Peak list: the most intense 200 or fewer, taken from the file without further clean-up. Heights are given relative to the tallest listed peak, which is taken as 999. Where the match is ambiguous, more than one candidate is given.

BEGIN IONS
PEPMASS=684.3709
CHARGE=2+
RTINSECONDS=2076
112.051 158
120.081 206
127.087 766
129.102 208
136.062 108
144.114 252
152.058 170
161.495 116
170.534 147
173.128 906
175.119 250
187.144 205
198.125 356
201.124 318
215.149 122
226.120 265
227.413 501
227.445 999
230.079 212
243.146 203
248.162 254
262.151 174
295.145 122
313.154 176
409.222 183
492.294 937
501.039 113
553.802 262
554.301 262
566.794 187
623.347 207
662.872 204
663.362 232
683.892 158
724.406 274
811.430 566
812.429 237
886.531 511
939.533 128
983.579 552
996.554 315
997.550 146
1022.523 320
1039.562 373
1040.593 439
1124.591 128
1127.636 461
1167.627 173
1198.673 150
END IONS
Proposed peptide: SLQGK[Carbamyl]STTLFSR - 70%
Neutral mass: 1366.727 Da
Annotation:
175.119 y1
262.151 y2
409.222 y3
623.347 y5
724.406 y6
811.430 y7
1039.562 y9
1167.627 y10
201.124 b2
553.802 b10++
1022.523 y9-NH3
173.128 a2
120.081 immonium F
554.301 b10++ isotope
812.429 y7 isotope

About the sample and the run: The origin of the sample is Homo sapiens. The study identifies proteins associated with polyG intranuclear inclusions, relevant to neuronal intranuclear inclusion disease. HEK293T cells expressing nuclear-localized polyG–EGFP were lysed and the inclusions were purified by differential centrifugation and high-salt and sarcosyl washes, then analysed by proteomics. Sample conditions: strain: HEK293T; material: cells; genotype: nuclear polyG-EGFP overexpression; treatment: transfection with polyG-EGFP plasmid; time: 48 hours post transfection; extract: purified sarcosyl-insoluble inclusion fraction. Proteins were subjected to digestion with trypsin. Spectra were acquired by HCD fragmentation; the instrument was timsTOF Pro.